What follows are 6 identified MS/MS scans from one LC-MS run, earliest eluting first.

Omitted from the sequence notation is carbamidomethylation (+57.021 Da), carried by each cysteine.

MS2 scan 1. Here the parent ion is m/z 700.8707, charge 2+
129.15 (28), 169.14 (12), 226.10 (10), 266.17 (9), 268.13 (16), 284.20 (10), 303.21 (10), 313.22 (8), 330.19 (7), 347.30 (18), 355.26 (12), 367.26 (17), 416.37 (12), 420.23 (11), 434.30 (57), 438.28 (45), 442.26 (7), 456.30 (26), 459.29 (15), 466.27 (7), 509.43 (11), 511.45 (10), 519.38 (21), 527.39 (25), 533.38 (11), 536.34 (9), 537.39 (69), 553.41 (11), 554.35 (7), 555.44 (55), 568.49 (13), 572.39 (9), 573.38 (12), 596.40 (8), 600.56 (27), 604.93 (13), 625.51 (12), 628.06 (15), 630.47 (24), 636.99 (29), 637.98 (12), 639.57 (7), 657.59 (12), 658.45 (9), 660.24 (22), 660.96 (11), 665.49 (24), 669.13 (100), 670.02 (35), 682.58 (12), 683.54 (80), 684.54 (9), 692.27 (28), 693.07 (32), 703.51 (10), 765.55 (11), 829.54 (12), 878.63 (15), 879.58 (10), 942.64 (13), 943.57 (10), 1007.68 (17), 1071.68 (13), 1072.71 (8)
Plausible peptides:
- SNKEIM[Oxidation]EHIRK (prob. 99%)
Calculated monoisotopic mass: 1399.7242 Da; Explained intensity: 18%; Backbone bonds with an ion: 9 of 10
What each peak is: 129.15 is y1-H2O, 303.21 is y2, 313.22 is b3-NH3, 330.19 is b3, 416.37 is y3, 442.26 is b4-NH3, 459.29 is b4, 536.34 is y4-NH3 or y8²⁺, 553.41 is y4, 572.39 is b5, 600.56 is y9²⁺, 657.59 is y10²⁺, 682.58 is y5, 829.54 is y6, 942.64 is y7, 943.57 is y7 13C, 1071.68 is y8, 1072.71 is y8 13C

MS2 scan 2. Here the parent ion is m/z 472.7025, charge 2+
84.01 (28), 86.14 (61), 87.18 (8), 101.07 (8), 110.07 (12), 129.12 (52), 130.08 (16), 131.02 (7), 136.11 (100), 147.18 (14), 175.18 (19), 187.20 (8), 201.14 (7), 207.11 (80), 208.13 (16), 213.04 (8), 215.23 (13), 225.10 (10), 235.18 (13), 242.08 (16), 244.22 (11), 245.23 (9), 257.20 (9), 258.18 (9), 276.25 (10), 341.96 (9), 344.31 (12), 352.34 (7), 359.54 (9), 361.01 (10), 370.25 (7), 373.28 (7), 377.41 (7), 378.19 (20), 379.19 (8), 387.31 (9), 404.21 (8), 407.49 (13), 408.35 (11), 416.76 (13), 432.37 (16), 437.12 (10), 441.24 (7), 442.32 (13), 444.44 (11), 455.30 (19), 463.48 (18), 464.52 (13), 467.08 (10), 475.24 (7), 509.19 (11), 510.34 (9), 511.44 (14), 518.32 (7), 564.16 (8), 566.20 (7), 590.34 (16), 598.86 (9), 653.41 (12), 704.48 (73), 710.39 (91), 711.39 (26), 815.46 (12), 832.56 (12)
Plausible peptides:
- AYGGSMCAK (prob. 95%)
Calculated monoisotopic mass: 943.3892 Da; Explained intensity: 38%; Backbone bonds with an ion: 5 of 8
What each peak is: 129.12 is y1-H2O, 136.11 is immonium Y, 147.18 is y1, 201.14 is y2-NH3, 207.11 is a2, 235.18 is b2, 378.19 is y3, 509.19 is y4, 653.41 is y6, 710.39 is y7, 711.39 is y7 13C

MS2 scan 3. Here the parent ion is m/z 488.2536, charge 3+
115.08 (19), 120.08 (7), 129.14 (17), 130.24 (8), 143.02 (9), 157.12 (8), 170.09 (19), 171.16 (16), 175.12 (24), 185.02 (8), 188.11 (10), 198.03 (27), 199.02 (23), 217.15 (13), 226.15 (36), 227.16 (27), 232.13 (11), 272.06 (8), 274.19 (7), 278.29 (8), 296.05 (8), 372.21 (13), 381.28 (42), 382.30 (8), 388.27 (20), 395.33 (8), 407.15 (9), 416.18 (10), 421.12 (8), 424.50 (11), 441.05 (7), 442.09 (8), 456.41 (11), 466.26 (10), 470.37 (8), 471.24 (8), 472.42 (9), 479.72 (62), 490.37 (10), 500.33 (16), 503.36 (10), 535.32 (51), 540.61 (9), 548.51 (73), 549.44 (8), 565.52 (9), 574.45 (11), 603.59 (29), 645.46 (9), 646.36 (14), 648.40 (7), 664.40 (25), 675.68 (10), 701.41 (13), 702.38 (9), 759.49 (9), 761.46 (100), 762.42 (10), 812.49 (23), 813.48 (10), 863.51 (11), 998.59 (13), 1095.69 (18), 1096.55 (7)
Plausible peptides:
- AAPQPSVSCVYKR (prob. 99%)
Calculated monoisotopic mass: 1461.7398 Da; Explained intensity: 23%; Backbone bonds with an ion: 8 of 12
What each peak is: 115.08 is a2, 143.02 is b2, 157.12 is y1-H2O, 175.12 is y1, 407.15 is y6²⁺, 456.41 is y7²⁺, 466.26 is y3, 490.37 is b10-H2O²⁺, 548.51 is y9²⁺, 565.52 is y4, 812.49 is y6, 813.48 is y6 13C, 998.59 is y8, 1095.69 is y9, 1096.55 is y9 13C

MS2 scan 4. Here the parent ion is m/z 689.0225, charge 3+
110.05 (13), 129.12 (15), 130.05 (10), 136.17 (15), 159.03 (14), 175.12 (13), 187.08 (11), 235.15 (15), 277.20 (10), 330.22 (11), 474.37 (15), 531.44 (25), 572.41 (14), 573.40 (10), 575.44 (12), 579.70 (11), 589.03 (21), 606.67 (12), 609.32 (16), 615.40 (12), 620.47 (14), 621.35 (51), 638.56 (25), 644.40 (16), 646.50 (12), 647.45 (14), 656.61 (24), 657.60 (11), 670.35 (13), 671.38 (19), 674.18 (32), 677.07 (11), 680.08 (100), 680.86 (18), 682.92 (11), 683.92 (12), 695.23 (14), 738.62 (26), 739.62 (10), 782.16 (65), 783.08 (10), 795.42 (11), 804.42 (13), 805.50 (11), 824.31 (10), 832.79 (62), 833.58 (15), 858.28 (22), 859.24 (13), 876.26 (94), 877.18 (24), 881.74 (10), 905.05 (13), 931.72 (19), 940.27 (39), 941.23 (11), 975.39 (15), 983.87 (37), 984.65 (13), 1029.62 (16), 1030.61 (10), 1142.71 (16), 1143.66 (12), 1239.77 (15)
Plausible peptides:
- VSQSTSSLVDTSVSATSRPR (prob. 99%)
Calculated monoisotopic mass: 2064.0447 Da; Explained intensity: 37%; Backbone bonds with an ion: 12 of 19
What each peak is: 159.03 is a2, 175.12 is y1, 187.08 is b2, 531.44 is y10²⁺, 589.03 is y11²⁺, 638.56 is y12²⁺, 646.50 is b13²⁺, 670.35 is y6-NH3, 695.23 is y13²⁺, 738.62 is y14²⁺, 782.16 is y15²⁺, 832.79 is y16²⁺, 876.26 is y17²⁺, 940.27 is y18²⁺, 983.87 is y19²⁺

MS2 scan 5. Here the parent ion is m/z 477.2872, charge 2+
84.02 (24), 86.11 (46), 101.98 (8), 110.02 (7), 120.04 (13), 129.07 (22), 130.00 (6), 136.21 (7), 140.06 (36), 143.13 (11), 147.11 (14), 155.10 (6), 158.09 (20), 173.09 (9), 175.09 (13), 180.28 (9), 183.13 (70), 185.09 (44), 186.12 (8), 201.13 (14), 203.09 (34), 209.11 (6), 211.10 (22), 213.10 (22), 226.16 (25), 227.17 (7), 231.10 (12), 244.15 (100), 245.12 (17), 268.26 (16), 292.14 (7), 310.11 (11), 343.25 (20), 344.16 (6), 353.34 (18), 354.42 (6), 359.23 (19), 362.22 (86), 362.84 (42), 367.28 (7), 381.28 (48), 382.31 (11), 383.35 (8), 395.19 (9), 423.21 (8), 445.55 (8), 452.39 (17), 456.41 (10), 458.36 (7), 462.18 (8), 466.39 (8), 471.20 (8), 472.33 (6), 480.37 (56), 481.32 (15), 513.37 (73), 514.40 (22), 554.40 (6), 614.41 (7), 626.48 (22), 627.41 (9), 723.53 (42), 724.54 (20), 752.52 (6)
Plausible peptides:
- ETPIGLVPK (prob. 99%)
Calculated monoisotopic mass: 952.5593 Da; Explained intensity: 46%; Backbone bonds with an ion: 7 of 8
What each peak is: 86.11 is immonium L/I, 129.07 is y1-H2O, 147.11 is y1, 203.09 is a2, 213.10 is b2-H2O, 226.16 is y2-H2O, 231.10 is b2, 244.15 is y2, 310.11 is b3-H2O, 343.25 is y3, 362.22 is y7²⁺, 423.21 is b4-H2O, 456.41 is y4, 513.37 is y5, 514.40 is y5 13C, 626.48 is y6, 627.41 is y6 13C, 723.53 is y7, 724.54 is y7 13C

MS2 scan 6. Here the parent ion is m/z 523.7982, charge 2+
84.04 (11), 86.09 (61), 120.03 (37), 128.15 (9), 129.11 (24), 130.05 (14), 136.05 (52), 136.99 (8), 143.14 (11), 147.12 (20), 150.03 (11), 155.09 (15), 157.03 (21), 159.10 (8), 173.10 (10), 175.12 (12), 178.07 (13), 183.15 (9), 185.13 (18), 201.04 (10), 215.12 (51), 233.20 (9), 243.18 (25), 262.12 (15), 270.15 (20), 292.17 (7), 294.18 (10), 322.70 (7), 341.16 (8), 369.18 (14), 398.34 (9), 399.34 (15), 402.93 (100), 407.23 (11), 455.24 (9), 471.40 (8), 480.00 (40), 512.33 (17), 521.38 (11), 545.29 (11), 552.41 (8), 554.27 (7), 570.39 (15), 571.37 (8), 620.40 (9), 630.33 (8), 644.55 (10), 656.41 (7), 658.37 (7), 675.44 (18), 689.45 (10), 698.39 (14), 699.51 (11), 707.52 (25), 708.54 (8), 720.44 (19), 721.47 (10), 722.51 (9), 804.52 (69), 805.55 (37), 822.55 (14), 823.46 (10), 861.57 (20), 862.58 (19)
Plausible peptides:
- IEPSVNFLK (prob. 95%)
Calculated monoisotopic mass: 1045.5808 Da; Explained intensity: 38%; Backbone bonds with an ion: 6 of 8
What each peak is: 120.03 is immonium F, 129.11 is y1-H2O, 147.12 is y1, 215.12 is a2, 243.18 is b2, 402.93 is y7²⁺, 407.23 is y3, 521.38 is y4, 620.40 is y5, 689.45 is y6-H2O, 707.52 is y6, 708.54 is y6 13C, 804.52 is y7, 805.55 is y7 13C

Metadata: The protease here was trypsin. For these measurements the instrument was Orbitrap Eclipse. Fragments were measured at unit resolution, so match them within 0.5 m/z.